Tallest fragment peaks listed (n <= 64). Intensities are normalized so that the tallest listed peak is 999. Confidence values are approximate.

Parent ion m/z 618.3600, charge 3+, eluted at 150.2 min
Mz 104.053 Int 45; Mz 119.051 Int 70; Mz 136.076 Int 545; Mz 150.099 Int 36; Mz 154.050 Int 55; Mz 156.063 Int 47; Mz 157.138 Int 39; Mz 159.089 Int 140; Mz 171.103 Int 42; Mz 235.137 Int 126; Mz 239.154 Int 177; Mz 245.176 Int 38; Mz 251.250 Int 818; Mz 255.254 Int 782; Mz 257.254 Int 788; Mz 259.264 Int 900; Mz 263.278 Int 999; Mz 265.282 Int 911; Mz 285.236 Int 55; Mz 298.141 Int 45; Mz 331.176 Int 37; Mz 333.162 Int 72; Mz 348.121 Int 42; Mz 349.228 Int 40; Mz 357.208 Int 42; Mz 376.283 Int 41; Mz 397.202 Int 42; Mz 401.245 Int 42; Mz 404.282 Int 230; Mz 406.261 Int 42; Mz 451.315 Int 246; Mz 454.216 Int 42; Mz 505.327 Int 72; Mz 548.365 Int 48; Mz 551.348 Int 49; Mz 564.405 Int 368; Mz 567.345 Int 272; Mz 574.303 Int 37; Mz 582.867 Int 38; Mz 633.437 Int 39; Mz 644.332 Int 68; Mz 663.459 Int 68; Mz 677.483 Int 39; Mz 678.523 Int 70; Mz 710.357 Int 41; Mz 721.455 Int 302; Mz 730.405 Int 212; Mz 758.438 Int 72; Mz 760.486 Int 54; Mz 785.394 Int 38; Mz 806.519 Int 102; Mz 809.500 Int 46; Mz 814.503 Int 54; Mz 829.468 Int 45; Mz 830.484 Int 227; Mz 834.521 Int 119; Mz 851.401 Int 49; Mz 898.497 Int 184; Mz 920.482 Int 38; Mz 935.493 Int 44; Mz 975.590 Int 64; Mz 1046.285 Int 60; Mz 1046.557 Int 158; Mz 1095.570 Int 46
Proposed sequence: [TMTpro]-VYYVSEMILK[TMTpro]
Certainty: 0.99
Molecular formula: C75[13C]14H143N13[15N]4O22S
Calculated mass: 1852.0665 Da
Precursor mass error: -4.5 ppm
Precursor neutral mass: 1852.058 Da
Residues the ladder does not order: S5-M7
Assigned peaks:
- 136.076: imm Y
- 564.405: y2
- 567.345: b2
- 451.315: y1
- 404.282: b1
- 730.405: b3
- 898.497: b5-H2O
- 829.468: b4
- 104.053: imm M
- 348.121: internal SEM
- 376.283: a1
- 677.483: y3

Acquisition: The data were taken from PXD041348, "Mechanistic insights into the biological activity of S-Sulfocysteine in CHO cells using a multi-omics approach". Sample: Cricetulus griseus. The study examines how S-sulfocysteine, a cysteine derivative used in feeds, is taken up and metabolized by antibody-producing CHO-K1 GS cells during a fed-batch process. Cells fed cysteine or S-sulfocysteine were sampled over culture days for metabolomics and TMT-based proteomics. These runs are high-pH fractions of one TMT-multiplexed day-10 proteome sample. Recorded for this sample: run type: fraction series; strain: CHO-K1 GS; material: cells; extract: tryptic peptides, high pH reversed-phase fraction; fraction: fraction 4. Digestion: trypsin. The mass spectrometer was timsTOF Pro.